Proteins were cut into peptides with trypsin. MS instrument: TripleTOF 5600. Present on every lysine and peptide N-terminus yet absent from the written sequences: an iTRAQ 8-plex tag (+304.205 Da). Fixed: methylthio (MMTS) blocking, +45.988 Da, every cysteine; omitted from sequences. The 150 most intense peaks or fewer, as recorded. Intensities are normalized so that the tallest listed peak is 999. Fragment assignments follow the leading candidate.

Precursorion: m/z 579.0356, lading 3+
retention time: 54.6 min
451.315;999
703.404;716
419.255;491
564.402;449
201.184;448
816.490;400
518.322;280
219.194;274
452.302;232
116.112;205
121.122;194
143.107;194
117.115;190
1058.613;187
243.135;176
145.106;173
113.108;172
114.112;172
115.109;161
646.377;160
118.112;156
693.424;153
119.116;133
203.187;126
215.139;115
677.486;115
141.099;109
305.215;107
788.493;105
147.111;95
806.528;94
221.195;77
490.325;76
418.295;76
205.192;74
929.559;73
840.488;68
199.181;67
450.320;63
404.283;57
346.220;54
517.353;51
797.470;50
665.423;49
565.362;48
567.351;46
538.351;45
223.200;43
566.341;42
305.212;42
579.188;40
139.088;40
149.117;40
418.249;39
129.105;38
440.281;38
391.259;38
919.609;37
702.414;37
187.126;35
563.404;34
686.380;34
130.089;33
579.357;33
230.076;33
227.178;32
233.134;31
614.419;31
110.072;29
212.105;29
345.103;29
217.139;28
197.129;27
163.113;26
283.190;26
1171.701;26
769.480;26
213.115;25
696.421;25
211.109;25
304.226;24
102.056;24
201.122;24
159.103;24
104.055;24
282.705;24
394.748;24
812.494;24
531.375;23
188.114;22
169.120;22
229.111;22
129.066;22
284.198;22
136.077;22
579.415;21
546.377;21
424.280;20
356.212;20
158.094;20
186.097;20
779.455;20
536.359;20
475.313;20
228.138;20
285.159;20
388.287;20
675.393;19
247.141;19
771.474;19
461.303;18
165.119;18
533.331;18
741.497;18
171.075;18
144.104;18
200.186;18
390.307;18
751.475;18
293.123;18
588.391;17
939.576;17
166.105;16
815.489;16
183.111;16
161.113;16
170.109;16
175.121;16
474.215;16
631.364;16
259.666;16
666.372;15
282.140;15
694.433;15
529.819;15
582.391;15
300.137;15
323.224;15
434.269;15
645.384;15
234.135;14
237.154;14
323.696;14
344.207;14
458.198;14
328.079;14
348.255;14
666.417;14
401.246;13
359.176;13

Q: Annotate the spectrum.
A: 451.315 y1 +K; 564.402 y2 +L; 282.705 y2^2+; 677.486 y3 +I; 806.528 y4 +E; 919.609 y5 +I; 419.255 b1 +N; 518.322 b2 +V; 646.377 b3 +Q; 703.404 b4 +G; 816.490 b5 +I; 929.559 b6 +I; 1058.613 b7 +E; 1171.701 b8 +I; 536.359 y7-H2O^2+; 686.380 b4-NH3; 391.259 a1; 490.325 a2; 788.493 a5; 215.139 IE-CO internal; 243.135 IE internal; 284.198 GII internal; 102.056 E immonium; 305.212 cleaved tag; 113.108 reporter; 114.112 reporter; 115.109 reporter; 116.112 reporter; 117.115 reporter; 118.112 reporter; 119.116 reporter; 121.122 reporter

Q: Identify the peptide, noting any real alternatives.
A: NVQGIIEILK
Conf.: very high
Also possible: none

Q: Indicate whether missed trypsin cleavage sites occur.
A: Missed cleavages: none.

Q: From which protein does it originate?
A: Leucine-rich PPR motif-containing protein, mitochondrial (LRPPRC, P42704), residues 454 to 463.